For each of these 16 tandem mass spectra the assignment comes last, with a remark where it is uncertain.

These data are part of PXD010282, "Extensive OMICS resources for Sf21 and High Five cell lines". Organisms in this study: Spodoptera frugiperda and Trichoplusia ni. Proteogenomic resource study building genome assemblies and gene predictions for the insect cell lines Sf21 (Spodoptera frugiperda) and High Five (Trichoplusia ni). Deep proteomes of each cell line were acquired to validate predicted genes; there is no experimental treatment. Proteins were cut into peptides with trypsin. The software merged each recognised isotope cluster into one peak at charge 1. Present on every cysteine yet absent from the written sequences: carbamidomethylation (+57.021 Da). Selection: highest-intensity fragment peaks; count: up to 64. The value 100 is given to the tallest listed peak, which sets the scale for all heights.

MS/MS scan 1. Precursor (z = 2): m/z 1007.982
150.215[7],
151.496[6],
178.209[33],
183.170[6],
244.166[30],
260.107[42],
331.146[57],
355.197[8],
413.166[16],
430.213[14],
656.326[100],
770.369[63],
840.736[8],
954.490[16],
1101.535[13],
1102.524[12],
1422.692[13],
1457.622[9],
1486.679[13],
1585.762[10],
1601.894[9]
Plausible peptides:
#1 GAMAVVDGNVM(+15.99)AINPGEEPK [fairly confident]
Modifications: oxidation on M11
Calculated monoisotopic mass: 2013.9500 Da
Backbone bonds with an ion: 9 of 19
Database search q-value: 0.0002
Fragment annotation:
m/z 244.17: y2
m/z 656.33: y6
m/z 770.37: y7
m/z 954.49: y9
m/z 1101.54: y10
m/z 1486.68: y14
m/z 1585.76: y15
m/z 260.11: b3
m/z 331.15: b4
m/z 430.21: b5
m/z 355.20: y3-H2O
m/z 1422.69: y14-CH4SO
m/z 413.17: internal PGEE

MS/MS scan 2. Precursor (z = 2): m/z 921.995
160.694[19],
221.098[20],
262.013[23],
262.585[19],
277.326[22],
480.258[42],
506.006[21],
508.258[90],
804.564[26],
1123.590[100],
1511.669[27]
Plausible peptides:
#1 (-17.03)-QPLWVLPLYSMLNSAK [tentative]
Fragment annotation:
m/z 1123.59: y10
m/z 508.26: b4
m/z 480.26: a4

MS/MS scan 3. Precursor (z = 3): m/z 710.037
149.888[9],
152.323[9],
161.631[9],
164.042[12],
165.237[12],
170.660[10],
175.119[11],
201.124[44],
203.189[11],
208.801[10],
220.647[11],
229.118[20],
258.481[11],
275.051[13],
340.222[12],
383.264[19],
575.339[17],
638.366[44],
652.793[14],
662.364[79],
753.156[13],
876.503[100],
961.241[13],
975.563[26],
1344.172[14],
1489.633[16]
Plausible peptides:
#1 DLNPEDIDQLVTLSGMVIR [fairly confident]
Modifications: none
Calculated monoisotopic mass: 2127.0882 Da
Backbone bonds with an ion: 6 of 18
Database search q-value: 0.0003
Fragment annotation:
m/z 175.12: y1
m/z 575.34: y5
m/z 662.36: y6
m/z 876.50: y8
m/z 975.56: y9
m/z 229.12: b2
m/z 201.12: a2

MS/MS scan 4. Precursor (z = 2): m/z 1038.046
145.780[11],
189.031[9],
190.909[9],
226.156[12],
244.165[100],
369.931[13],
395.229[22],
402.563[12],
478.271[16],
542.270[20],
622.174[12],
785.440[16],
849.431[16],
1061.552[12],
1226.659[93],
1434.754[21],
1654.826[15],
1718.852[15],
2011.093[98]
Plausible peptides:
#1 (-17.03)-QVIAM(+15.99)VAHPELIESSNLPK [fairly confident]
Modifications: cyclisation to pyroglutamate on the N-terminus and oxidation on M5
Calculated monoisotopic mass: 2074.0769 Da
Backbone bonds with an ion: 6 of 18
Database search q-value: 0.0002
Fragment annotation:
m/z 244.17: y2
m/z 1226.66: y11
m/z 1434.75: y13
m/z 395.23: b4
m/z 542.27: b5
m/z 849.43: b8
m/z 1718.85: b16
m/z 226.16: y2-H2O

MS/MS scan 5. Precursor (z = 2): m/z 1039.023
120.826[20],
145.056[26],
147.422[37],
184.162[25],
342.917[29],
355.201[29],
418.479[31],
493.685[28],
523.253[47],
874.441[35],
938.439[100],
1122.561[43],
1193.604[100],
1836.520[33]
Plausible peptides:
#1 LDATGVNNVAALGNMIM(+15.99)TQK [tentative]
Fragment annotation:
m/z 523.25: y4
m/z 938.44: y8
m/z 1122.56: y10
m/z 1193.60: y11
m/z 874.44: y8-CH4SO

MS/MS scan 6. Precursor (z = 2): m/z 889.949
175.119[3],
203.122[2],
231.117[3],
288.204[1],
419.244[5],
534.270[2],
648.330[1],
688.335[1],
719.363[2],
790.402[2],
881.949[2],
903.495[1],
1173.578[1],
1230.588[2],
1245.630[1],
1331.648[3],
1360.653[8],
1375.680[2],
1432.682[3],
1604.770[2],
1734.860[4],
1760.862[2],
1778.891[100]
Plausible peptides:
#1 VMVTTGGTNLRDDIMR [fairly confident]
Modifications: none
Calculated monoisotopic mass: 1777.8815 Da
Backbone bonds with an ion: 4 of 15
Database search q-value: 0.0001
Fragment annotation:
m/z 175.12: y1
m/z 419.24: y3
m/z 534.27: y4
m/z 231.12: b2
m/z 1245.63: b12
m/z 1360.65: b13
m/z 1604.77: b15
m/z 1173.58: y10-NH3
m/z 1230.59: y11-NH3
m/z 1331.65: y12-NH3
m/z 1432.68: y13-NH3
m/z 203.12: a2
m/z 1778.89: prec

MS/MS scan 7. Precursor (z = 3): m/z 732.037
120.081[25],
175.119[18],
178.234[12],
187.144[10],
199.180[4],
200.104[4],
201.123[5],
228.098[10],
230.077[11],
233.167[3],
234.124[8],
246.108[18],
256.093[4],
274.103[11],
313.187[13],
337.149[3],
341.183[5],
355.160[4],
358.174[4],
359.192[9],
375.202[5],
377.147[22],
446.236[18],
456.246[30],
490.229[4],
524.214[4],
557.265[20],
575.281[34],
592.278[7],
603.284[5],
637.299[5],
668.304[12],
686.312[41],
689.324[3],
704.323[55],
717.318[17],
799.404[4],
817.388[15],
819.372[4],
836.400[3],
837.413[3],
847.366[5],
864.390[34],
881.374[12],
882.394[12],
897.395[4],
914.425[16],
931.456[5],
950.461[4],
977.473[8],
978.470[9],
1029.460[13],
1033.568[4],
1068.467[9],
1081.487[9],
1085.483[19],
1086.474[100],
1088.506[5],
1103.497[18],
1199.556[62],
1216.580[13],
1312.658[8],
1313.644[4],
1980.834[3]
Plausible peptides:
#1 ASDLASAIVTLATVDYM(+15.99)PPDK [fairly confident]
Modifications: oxidation on M17
Calculated monoisotopic mass: 2193.0875 Da
Backbone bonds with an ion: 6 of 20
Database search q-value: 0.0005
Fragment annotation:
m/z 359.19: y3
m/z 456.25: y4
m/z 603.28: y5
m/z 881.37: y7
m/z 1081.49: y9
m/z 274.10: b3
m/z 341.18: y3-H2O
m/z 256.09: b3-H2O
m/z 246.11: a3

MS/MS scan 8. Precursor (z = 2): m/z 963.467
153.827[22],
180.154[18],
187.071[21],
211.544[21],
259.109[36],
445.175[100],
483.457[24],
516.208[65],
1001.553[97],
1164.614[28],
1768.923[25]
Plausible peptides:
#1 (-17.03)-QFEGAVM(+15.99)YPDEVTSLLK [fairly confident]
Modifications: cyclisation to pyroglutamate on the N-terminus and oxidation on M7
Calculated monoisotopic mass: 1924.9128 Da
Backbone bonds with an ion: 5 of 16
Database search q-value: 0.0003
Fragment annotation:
m/z 1001.55: y9
m/z 1164.61: y10
m/z 259.11: b2
m/z 445.18: b4
m/z 516.21: b5
m/z 187.07: internal EG

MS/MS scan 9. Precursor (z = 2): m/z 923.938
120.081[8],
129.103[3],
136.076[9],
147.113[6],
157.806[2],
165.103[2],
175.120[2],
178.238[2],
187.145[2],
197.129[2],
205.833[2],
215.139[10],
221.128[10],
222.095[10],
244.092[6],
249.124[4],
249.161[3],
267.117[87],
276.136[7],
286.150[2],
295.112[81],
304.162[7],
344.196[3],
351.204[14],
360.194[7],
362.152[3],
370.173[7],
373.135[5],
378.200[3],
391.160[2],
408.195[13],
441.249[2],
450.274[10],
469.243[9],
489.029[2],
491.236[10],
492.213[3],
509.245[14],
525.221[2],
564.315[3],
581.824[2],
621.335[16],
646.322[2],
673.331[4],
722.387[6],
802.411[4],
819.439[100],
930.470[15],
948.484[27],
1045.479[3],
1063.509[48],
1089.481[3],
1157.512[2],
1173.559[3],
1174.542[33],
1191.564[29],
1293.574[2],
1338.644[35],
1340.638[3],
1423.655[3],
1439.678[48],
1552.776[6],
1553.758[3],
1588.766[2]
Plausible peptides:
#1 MYITFQDEPTGNVGFK [confident]
Modifications: none
Calculated monoisotopic mass: 1845.8607 Da
Backbone bonds with an ion: 13 of 15
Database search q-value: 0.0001
Fragment annotation:
m/z 147.11: y1
m/z 351.20: y3
m/z 450.27: y4
m/z 564.32: y5
m/z 621.34: y6
m/z 722.39: y7
m/z 819.44: y8
m/z 948.48: y9
m/z 1063.51: y10
m/z 1191.56: y11
m/z 1338.64: y12
m/z 1439.68: y13
m/z 1552.78: y14
m/z 295.11: b2
m/z 408.20: b3
m/z 509.25: b4
m/z 129.10: y1-H2O
m/z 802.41: y8-NH3
m/z 930.47: y9-H2O
m/z 1173.56: y11-H2O
m/z 1174.54: y11-NH3
m/z 491.24: b4-H2O
m/z 267.12: a2
m/z 187.15: internal IT-CO
m/z 197.13: internal IT-H2O
m/z 215.14: internal IT
m/z 221.13: internal TF-CO
m/z 244.09: internal QD
m/z 249.12: internal TF
m/z 276.14: internal FQ
m/z 370.17: internal PTGN
m/z 373.14: internal QDE
m/z 391.16: internal FQD
m/z 469.24: internal PTGNV
m/z 492.21: internal TFQD
m/z 120.08: imm F
m/z 136.08: imm Y

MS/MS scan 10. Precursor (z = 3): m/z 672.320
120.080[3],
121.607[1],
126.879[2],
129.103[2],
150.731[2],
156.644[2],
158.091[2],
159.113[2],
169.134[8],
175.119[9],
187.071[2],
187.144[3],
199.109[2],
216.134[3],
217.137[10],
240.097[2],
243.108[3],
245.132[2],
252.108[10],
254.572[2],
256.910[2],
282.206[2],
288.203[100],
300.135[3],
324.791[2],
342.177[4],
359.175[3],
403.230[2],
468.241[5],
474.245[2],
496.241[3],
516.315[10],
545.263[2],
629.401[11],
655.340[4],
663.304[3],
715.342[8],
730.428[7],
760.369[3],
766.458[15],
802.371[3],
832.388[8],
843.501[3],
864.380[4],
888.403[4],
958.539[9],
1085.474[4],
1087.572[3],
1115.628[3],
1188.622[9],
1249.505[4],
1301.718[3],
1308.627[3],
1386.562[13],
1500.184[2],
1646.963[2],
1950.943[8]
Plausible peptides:
#1 IMNHFSEM(+15.99)NEHIIDIR [confident]
Modifications: oxidation on M8
Calculated monoisotopic mass: 2013.9401 Da
Backbone bonds with an ion: 9 of 15
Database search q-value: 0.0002
Fragment annotation:
m/z 175.12: y1
m/z 288.20: y2
m/z 403.23: y3
m/z 516.32: y4
m/z 629.40: y5
m/z 766.46: y6
m/z 760.37: y12++
m/z 245.13: b2
m/z 359.18: b3
m/z 496.24: b4
m/z 1249.51: b10
m/z 1386.56: b11
m/z 864.38: b14++
m/z 158.09: y1-NH3
m/z 217.14: a2
m/z 468.24: a4
m/z 252.11: internal NH
m/z 120.08: imm F

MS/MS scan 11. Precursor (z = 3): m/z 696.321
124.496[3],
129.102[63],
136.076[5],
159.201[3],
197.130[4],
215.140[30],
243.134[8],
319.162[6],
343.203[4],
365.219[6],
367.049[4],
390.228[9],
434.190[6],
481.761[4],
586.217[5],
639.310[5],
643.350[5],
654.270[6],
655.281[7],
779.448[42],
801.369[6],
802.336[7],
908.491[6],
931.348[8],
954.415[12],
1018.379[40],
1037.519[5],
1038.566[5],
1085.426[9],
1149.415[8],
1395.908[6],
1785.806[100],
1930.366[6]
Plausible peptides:
#1 (+42.01)-MKPSGGGDDYEEPEHLRK [fairly confident]
Modifications: acetylation on the N-terminus
Calculated monoisotopic mass: 2085.9426 Da
Backbone bonds with an ion: 5 of 17
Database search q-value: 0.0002
Fragment annotation:
m/z 779.45: y6
m/z 390.23: y6++
m/z 908.49: y7
m/z 1037.52: y8
m/z 801.37: y14++
m/z 1785.81: y16
m/z 129.10: y1-H2O
m/z 136.08: imm Y

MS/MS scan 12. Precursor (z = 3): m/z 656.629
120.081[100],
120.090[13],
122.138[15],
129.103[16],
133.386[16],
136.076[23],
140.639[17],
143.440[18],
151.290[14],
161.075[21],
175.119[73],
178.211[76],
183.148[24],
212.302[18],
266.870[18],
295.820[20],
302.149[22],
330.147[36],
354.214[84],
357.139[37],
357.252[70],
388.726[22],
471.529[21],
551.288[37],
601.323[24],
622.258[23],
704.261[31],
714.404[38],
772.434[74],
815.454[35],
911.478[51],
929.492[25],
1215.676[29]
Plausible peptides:
#1 GMPSGDSMEFNTLDEPIK [fairly confident]
Modifications: none
Calculated monoisotopic mass: 1966.8652 Da
Backbone bonds with an ion: 5 of 17
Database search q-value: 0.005
Fragment annotation:
m/z 357.25: y3
m/z 601.32: y5
m/z 714.40: y6
m/z 815.45: y7
m/z 929.49: y8
m/z 129.10: y1-H2O
m/z 911.48: y8-H2O
m/z 161.08: a2
m/z 357.14: internal PSGD
m/z 120.08: imm F

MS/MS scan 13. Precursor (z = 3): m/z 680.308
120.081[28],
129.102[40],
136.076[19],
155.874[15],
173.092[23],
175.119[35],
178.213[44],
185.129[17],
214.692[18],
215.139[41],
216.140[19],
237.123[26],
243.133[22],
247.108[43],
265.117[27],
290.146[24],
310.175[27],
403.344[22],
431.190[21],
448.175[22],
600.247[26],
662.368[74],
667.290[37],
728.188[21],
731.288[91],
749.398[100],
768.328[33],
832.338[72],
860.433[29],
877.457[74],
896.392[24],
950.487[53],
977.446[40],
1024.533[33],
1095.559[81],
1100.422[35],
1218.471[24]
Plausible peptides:
#1 KYLDSLTEEQTMM(+15.99)YDR [fairly confident]
Modifications: oxidation on M13
Calculated monoisotopic mass: 2037.9023 Da
Backbone bonds with an ion: 7 of 15
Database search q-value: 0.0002
Fragment annotation:
m/z 175.12: y1
m/z 290.15: y2
m/z 600.25: y4
m/z 731.29: y5
m/z 832.34: y6
m/z 1218.47: y9
m/z 950.49: b8
m/z 667.29: y5-CH4SO
m/z 896.39: y7-CH4SO
m/z 136.08: imm Y

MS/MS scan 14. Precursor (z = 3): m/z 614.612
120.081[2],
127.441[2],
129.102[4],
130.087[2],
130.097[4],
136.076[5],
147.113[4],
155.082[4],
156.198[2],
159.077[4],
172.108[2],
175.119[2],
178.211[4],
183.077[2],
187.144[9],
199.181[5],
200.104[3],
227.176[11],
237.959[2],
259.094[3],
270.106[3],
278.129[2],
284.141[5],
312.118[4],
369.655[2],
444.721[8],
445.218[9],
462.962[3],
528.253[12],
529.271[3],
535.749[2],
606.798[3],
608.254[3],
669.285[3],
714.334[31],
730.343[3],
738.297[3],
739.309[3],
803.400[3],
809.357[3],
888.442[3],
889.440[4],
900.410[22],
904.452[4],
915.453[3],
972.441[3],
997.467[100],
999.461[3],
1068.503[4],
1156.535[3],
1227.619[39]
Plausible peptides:
#1 QAEESAASAPWWSHER [fairly confident]
Modifications: none
Calculated monoisotopic mass: 1840.8129 Da
Backbone bonds with an ion: 7 of 15
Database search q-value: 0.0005
Fragment annotation:
m/z 175.12: y1
m/z 528.25: y4
m/z 714.33: y5
m/z 900.41: y6
m/z 997.47: y7
m/z 1068.50: y8
m/z 200.10: b2
m/z 183.08: b2-NH3
m/z 312.12: b3-NH3
m/z 669.29: b7-H2O
m/z 172.11: a2
m/z 159.08: internal SA
m/z 259.09: internal EE
m/z 284.14: internal PW

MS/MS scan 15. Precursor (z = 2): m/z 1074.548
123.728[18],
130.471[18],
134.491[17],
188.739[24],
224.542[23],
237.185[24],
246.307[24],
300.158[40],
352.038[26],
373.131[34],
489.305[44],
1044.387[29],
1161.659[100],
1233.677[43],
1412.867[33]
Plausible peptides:
#1 DALMNEELAPYIEAVLTQK [tentative]
Fragment annotation:
m/z 489.31: y4
m/z 1161.66: y10
m/z 300.16: b3

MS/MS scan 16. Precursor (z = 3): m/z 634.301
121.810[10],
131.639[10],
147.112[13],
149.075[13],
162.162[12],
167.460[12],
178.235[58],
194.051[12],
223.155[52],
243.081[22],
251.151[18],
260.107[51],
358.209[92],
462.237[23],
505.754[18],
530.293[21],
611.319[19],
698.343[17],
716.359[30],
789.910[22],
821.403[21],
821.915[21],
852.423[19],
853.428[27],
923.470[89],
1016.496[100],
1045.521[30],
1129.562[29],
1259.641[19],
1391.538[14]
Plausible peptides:
#1 MQAQLHM(+15.99)TDIADATPNK [fairly confident]
Modifications: oxidation on M7
Calculated monoisotopic mass: 1899.8819 Da
Backbone bonds with an ion: 6 of 16
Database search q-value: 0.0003
Fragment annotation:
m/z 147.11: y1
m/z 358.21: y3
m/z 530.29: y5
m/z 716.36: y7
m/z 1045.52: y10
m/z 821.40: y15++
m/z 260.11: b2
m/z 698.34: y7-H2O
m/z 243.08: b2-NH3